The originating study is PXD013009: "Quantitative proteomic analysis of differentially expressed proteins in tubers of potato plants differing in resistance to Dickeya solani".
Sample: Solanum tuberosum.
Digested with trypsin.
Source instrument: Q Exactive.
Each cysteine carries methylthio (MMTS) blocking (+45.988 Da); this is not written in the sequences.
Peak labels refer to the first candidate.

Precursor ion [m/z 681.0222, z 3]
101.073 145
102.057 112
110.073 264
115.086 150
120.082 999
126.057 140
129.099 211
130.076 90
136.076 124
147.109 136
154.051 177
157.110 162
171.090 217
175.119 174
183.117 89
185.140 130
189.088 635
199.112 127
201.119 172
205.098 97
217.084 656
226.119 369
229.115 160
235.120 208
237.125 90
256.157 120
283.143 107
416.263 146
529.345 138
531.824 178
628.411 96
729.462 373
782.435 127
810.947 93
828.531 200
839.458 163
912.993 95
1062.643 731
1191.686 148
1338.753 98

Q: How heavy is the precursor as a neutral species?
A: Applying (m/z − 1.00728) × 3 yields 2040.045 Da.

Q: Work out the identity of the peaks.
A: immonium H = 110.073 | immonium F = 120.082 | y1-H2O = 157.110 | y1 = 175.119 | a2 = 189.088 | int. FG = 205.098 | b2 = 217.084 | int. PQ = 226.119 | int. PH = 235.120 | int. GPQ = 283.143 | y4 = 416.263 | y5 = 529.345 | y10^2 = 531.824 | y6 = 628.411 | y7 = 729.462 | y14^2 = 782.435 | y15^2 = 810.947 | y8 = 828.531 | y16^2 = 839.458 | y17^2 = 912.993 | y10 = 1062.643 | y11 = 1191.686 | y12 = 1338.753

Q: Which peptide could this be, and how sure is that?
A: SEFGGPQFEPHVTVIGAIR
P(correct): 0.99

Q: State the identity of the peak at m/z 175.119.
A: Assignment for m/z 175.119: y1, i.e. the last residue (R), charge 1+.

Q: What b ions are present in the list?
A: b2.

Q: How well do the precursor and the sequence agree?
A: Using the theoretical m/z of 681.0216, one obtains an error of +0.9 ppm.

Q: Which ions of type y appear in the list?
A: y1, y4, y5, y6, y7, y8, y10, y11, y12, y14, y15, y16 and y17.